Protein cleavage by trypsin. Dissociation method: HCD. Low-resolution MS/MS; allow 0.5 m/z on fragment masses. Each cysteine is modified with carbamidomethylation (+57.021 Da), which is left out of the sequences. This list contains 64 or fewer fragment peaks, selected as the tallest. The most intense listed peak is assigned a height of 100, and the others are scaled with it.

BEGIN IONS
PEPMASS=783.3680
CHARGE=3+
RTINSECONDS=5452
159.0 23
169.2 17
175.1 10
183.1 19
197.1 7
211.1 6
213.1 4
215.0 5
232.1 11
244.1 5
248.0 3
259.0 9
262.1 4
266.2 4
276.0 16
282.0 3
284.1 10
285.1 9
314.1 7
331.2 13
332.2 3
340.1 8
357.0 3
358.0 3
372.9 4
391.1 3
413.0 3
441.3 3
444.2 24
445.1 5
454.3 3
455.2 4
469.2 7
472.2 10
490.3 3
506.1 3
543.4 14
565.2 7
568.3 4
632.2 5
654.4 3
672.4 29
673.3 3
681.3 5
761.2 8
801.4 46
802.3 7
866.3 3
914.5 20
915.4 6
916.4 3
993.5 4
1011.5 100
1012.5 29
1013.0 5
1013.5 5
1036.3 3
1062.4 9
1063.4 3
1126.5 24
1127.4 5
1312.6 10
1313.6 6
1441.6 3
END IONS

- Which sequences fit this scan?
  DCPVSSFNEWDPLEEVIVGR
Confidence: 0.99

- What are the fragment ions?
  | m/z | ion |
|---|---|
| 159.0 | immonium W |
| 175.1 | y1 |
| 215.0 | y2-NH3 |
| 232.1 | y2 |
| 248.0 | a2 |
| 259.0 | b2-NH3 |
| 276.0 | b2 |
| 331.2 | y3 |
| 372.9 | b3 |
| 444.2 | y4 or a4 |
| 472.2 | b4 |
| 543.4 | y5 |
| 654.4 | y6-H2O |
| 672.4 | y6 |
| 673.3 | y6 M+1 |
| 801.4 | y7 |
| 802.3 | y7 M+1 |
| 914.5 | y8 |
| 915.4 | y8 M+1 |
| 993.5 | y9-H2O |
| 1011.5 | y9 |
| 1012.5 | y9 M+1 |
| 1036.3 | b9 |
| 1126.5 | y10 |
| 1127.4 | y10 M+1 |
| 1312.6 | y11 |
| 1313.6 | y11 M+1 |
| 1441.6 | y12 |

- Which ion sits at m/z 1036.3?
  The m/z 1036.3 peak is b9, meaning the first 9 residues (DCPVSSFNE), charge 1+.

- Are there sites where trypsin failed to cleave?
  It has none.

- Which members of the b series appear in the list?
  b2, b3, b4 and b9.

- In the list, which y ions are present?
  y1, y2, y3, y5, y6, y7, y8, y9, y10, y11 and y12.